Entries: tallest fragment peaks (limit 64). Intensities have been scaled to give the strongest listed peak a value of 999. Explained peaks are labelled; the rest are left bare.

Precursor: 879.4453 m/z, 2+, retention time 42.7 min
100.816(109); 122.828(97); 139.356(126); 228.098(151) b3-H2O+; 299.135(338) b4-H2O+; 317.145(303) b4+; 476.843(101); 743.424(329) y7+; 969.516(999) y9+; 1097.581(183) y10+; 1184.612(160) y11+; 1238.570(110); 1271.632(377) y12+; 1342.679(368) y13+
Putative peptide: SASAVASSQPEPVVAMAR - 90%
Molecular formula: C73H124N22O26S
Intensity explained: 86%
Backbone bonds with an ion: 7 of 17
Protein match: Dihydrolipoyllysine-residue succinyltransferase component of 2-oxoglutarate dehydrogenase complex (odhB, A0ABR9Z1H7)
Residues: 154-171
Taxon: Vibrio anguillarum
Precursor neutral mass: 1756.876 Da
Order not fixed by the main ion series: S1-A4, P10-E11, P12-R18

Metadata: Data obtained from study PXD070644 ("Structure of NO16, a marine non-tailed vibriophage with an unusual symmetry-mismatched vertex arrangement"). The study's record names Vibrio anguillarum and Elsinorevirus NO16. Sample conditions: strain: NO16; material: purified virions; extract: S-Trap trypsin digestion; genome: MH730557. Proteins were proteolysed with trypsin. The instrument was Orbitrap Exploris 240, and the fragmentation method was HCD.